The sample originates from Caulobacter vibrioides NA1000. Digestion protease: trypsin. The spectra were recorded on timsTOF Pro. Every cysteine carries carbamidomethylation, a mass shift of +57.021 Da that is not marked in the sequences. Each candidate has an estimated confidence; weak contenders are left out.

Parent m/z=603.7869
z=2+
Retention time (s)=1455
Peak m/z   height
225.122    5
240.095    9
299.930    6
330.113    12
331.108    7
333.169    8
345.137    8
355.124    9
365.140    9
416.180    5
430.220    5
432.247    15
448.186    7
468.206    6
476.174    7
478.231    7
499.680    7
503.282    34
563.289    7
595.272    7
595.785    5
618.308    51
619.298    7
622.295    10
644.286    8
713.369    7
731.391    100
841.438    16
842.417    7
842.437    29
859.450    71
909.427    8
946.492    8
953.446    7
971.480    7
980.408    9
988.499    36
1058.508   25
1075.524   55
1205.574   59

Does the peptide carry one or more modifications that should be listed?
The answer is no.

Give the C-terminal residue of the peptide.
K (lysine).

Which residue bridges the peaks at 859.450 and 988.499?
A difference of 129.049 is observed; it matches glutamate (E), residue mass 129.043.

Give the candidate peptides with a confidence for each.
MSEQLDAVDAK
Estimated confidence: secure
Not ruled out: none

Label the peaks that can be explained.
- b_3-H2O, 330.11
- int(SEQ), 345.14
- y_4, 432.25
- a_4, 448.19
- b_4, 476.17
- y_5, 503.28
- prec-NH3(2+), 595.27
- y_6, 618.31
- y_7, 731.39
- y_8-H2O, 841.44
- y_8-NH3, 842.42
- y_8, 859.45
- y_9, 988.50
- y_10-NH3, 1058.51
- y_10, 1075.52

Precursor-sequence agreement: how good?
Error in ppm: -0.5 (calculated m/z 603.7872).

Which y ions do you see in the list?
y4, y5, y6, y7, y8, y9 and y10.

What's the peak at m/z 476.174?
m/z 476.174 corresponds to b_4, i.e. the first 4 residues (MSEQ), charge 1+.